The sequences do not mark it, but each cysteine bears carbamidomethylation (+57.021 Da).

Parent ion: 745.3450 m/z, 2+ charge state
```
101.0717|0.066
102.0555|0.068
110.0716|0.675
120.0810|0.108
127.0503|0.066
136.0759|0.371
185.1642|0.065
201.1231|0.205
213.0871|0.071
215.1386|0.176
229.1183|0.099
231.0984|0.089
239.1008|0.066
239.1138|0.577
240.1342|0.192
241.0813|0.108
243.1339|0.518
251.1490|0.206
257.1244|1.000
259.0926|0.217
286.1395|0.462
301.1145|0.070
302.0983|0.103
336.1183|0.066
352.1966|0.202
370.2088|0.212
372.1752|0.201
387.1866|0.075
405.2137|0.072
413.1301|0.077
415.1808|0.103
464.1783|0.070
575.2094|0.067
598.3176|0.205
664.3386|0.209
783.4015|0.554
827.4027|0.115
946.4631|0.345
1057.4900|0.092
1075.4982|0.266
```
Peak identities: 257.1244 is y2 +HT | 370.2088 is y3 +L | 598.3176 is y5 +DL | 783.4015 is y7 +GQ | 946.4631 is y8 +Y | 1075.4982 is y9 +E | 286.1395 is b3 +GDL | 415.1808 is b4 +E | 102.0555 is y1-H2O | 239.1138 is y2-H2O | 352.1966 is y3-H2O | 1057.4900 is y9-H2O | 387.1866 is a4 | 201.1231 is int DL-CO | 215.1386 is int LE-CO | 229.1183 is int DL | 231.0984 is int EE-CO | 241.0813 is int EE-H2O | 243.1339 is int LE | 251.1490 is int LH | 259.0926 is int EE | 301.1145 is int GQD | 372.1752 is int LEE | 464.1783 is int YGQD | 101.0717 is imm Q | 110.0716 is imm H | 136.0759 is imm Y
Proposed sequence: GDLEEYGQDLLHT 0.99
Modifications: none
Chemical formula: C64H96N16O25
Calculated monoisotopic mass: 1488.6733 Da
Mass error: +1.5 ppm
Explained intensity: 85%
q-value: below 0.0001
Protein match: Nicotinamide phosphoribosyltransferase (NAMPT, P43490)
Protein positions: 448-460
Species: Homo sapiens
Precursor neutral mass: 1488.675 Da
Cleavage: one end was not made by the enzyme
Order not fixed by the main ion series: G1-L3, G7-Q8, D9-L10, H12-T13

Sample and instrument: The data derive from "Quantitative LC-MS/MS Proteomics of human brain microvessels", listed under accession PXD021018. Organism: Homo sapiens. Conditions of this sample: material: brain microvessels; extract: tryptic peptides (FASP). Peptides were generated by digestion with trypsin. Fragmentation was carried out by HCD, with Q Exactive HF as the instrument.